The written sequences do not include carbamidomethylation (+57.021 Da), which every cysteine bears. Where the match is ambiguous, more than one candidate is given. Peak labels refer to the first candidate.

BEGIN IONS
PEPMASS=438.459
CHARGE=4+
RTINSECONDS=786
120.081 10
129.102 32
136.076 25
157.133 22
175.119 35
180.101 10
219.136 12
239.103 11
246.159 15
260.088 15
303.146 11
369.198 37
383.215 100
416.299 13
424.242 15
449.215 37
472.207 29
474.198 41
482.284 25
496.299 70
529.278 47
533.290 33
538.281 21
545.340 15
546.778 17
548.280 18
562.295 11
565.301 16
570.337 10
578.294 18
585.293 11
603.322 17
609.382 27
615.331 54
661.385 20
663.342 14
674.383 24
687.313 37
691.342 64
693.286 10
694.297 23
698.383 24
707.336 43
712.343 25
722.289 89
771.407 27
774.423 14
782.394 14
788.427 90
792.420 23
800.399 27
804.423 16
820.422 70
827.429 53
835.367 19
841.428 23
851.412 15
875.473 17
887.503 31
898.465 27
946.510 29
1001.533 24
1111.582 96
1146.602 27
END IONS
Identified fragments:
533.290 → y_4
661.385 → y_5
875.473 → y_7
946.510 → y_8
538.281 → y_9(2+)
1146.602 → y_10
260.088 → b_3
129.102 → y_1-H2O
529.278 → y_9-H2O(2+)
565.301 → y_10-NH3(2+)
Leading candidate: SGDVDMAEADVKKEEK (prob. 0.90)
PTMs: none
Monoisotopic mass: 1749.8091 Da
Explained intensity: 14%
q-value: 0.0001
Species: Chlamydomonas reinhardtii
Precursor neutral mass: 1749.807 Da
Order taken from the database: S1-D3, V4-M6, D10-V11, K13-K16

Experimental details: The sample was prepared from Chlamydomonas reinhardtii. The sample: material: cells, membrane-enriched pellet; treatment: control (UV-B blocked); time: 16 h; medium: High Salt Medium. The proteins underwent trypsin digestion. Acquisition instrument: Q Exactive HF.